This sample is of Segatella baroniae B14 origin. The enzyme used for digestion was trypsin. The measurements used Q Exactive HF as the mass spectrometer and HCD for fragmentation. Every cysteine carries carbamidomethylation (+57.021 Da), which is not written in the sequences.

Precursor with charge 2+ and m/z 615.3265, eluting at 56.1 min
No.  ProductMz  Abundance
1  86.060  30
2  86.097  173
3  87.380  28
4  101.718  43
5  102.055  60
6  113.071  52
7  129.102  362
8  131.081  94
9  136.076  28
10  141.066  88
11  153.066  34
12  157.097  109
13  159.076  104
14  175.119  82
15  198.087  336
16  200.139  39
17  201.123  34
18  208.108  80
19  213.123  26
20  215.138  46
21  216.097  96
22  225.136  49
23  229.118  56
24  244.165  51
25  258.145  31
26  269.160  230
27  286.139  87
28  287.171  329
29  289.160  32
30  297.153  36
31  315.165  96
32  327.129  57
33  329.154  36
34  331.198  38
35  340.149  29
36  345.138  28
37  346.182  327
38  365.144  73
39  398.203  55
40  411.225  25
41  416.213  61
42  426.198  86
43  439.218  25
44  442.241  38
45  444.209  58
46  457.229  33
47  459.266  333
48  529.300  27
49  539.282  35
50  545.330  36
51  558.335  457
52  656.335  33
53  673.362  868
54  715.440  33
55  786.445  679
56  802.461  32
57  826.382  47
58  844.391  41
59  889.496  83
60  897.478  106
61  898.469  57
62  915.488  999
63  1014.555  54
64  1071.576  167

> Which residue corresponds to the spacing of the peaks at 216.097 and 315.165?
The distance between the peaks is 99.068, which fits the residue mass of valine (V), 99.068.

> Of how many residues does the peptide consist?
Its length is 12 residues.

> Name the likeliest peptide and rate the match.
GTGVEIDVIGNR (very high, 99%)

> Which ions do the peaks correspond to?
86.097 is L/I immonium, 102.055 is E immonium, 129.102 is int GV-CO, 131.081 is a2+, 141.066 is b2-H2O+, 157.097 is int GV, 159.076 is b2+, 175.119 is y1+, 198.087 is b3-H2O+, 201.123 is int VE-CO, 216.097 is b3+, 229.118 is int VE, 258.145 is int TGV, 286.139 is int GVE, 287.171 is a4+, 289.160 is y2+, 297.153 is b4-H2O+, 315.165 is b4+, 329.154 is y3-NH3+, 346.182 is y3+, 416.213 is a5+, 426.198 is b5-H2O+, 442.241 is y4-NH3+, 444.209 is b5+, 457.229 is int VEID, 459.266 is y4+, 539.282 is b6-H2O+, 558.335 is y5+, 656.335 is y6-NH3+, 673.362 is y6+, 786.445 is y7+, 897.478 is y8-H2O+, 898.469 is y8-NH3+, 915.488 is y8+, 1014.555 is y9+, 1071.576 is y10+
Apparently also in the isolation window: NLSHYQTISSGITLSPK [z=3] - 244.165 is y2+, 331.198 is y3+, 545.330 is y5+, 802.461 is y8+, 844.391 is b7+, 889.496 is y9+